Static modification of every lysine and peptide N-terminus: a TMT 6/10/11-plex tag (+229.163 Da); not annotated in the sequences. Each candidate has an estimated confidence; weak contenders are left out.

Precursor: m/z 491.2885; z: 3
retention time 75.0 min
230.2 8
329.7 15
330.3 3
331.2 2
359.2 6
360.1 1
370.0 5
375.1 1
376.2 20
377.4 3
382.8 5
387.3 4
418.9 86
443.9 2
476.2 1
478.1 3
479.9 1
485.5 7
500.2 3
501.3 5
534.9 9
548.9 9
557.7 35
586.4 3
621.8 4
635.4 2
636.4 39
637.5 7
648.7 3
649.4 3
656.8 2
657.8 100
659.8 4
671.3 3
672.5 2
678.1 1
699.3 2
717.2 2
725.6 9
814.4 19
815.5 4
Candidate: ENLLDFIK, carrying a sodium ion in place of a proton (+21.982 Da) at an undetermined site
P(correct): 0.90
Neutral mass: 1470.844 Da
Peaks accounted for: 376.2 [y1] | 636.4 [y3] | 387.3 [y4++] | 443.9 [y5++] | 557.7 [y7++] | 586.4 [b3] | 699.3 [b4] | 418.9 [b5++] | 548.9 [b7++] | 377.4 [y1 isotope] | 637.5 [y3 isotope]

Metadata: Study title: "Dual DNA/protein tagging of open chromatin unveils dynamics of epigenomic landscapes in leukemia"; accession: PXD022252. Biological source: Homo sapiens. Sample details: material: nuclear lysate; extract: streptavidin enrichment of biotin-tagged chromatin proteins. Digestion: trypsin. Instrument = LTQ Orbitrap; fragmentation = CID. MS2 resolution: low (0.5 m/z tolerance).